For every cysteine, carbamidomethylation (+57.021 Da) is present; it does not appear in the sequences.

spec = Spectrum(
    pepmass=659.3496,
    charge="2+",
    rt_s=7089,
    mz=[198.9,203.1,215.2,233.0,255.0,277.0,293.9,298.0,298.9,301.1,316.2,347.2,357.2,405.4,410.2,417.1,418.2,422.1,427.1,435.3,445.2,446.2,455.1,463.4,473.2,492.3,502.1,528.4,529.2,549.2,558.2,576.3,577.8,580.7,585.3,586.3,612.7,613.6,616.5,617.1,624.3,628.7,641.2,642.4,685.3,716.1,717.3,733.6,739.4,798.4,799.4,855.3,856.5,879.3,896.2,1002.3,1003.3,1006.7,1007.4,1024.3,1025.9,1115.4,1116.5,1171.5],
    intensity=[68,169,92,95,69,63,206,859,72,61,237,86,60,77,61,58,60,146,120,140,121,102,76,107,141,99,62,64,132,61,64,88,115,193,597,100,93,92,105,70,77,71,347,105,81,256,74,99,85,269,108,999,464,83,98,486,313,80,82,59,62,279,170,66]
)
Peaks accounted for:
ion	m/z
y2 +FK	293.9
y3 +Q	422.1
y4 +Y	585.3
y6 +NV	798.4
y7 +G	855.3
y8 +F	1002.3
y9 +L	1115.4
y9++	558.2
b2 +TT	203.1
b3 +L	316.2
b4 +F	463.4
b8	896.2
b9 +Q	1024.3
b10 +F	1171.5
y2-NH3	277.0
b3-H2O	298.0
b4-H2O	445.2
b6-NH3	617.1
b8-NH3	879.3
b9-NH3	1007.4
a4	435.3
y4 isotope	586.3
y6 isotope	799.4
y7 isotope	856.5
y8 isotope	1003.3
y9 isotope	1116.5
Likeliest peptide: TTLFGNVYQFK
Probability correct: 99%
Mods: none; Molecular formula: C63H92N14O17; Calculated monoisotopic mass: 1316.6765 Da; Share of listed intensity explained: 63%; Cleavages seen: 8 of 10; Protein: Ethanolamine ammonia-lyase large subunit (eutB, P0AEJ7); Position in protein: 5-15; Protein's organism: Escherichia coli

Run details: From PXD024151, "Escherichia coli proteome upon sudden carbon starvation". Source organism: Escherichia coli. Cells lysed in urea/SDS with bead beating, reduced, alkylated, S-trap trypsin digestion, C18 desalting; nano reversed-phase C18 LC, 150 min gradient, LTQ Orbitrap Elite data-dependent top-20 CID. The sample: material: cells. Proteins were digested with trypsin. Setup: LTQ Orbitrap Elite, CID. Fragment m/z values are accurate only to about 0.5.